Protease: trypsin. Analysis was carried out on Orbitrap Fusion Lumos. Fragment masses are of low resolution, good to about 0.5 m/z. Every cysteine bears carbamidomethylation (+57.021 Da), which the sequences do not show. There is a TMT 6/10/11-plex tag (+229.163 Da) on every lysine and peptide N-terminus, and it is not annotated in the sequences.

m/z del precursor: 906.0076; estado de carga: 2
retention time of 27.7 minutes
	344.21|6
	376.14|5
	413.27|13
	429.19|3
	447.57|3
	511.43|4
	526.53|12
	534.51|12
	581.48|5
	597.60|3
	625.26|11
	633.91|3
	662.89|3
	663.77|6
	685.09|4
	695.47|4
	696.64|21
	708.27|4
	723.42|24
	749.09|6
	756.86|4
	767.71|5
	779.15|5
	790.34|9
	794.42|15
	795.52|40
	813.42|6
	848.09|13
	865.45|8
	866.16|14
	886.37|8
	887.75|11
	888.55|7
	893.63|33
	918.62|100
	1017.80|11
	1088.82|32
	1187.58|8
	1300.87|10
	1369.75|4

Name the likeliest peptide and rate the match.
NS(+79.97)LVAVPSTVSAK (very strong)

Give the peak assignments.
344.21 b(1), 376.14 y(1), 413.27 b(2)-H3PO4, 447.57 y(2), 511.43 b(2), 526.53 b(3)-H3PO4, 534.51 y(3), 625.26 b(4)-H3PO4, 695.47 a(4), 696.64 b(5)-H3PO4, 723.42 b(4), 794.42 b(5), 795.52 b(6)-H3PO4, 865.45 a(6), 893.63 b(6), 918.62 y(7), 1017.80 y(8), 1088.82 y(9), 1187.58 y(10), 1300.87 y(11), 1369.75 y(12)-H3PO4

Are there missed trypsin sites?
No missed sites.

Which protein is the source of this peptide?
Isoform 4 of Serine/threonine-protein phosphatase 2A 56 kDa regulatory subunit gamma isoform (PPP2R5C, Q13362-4), residues 38 to 50.

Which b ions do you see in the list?
b1, b2, b4, b5 and b6.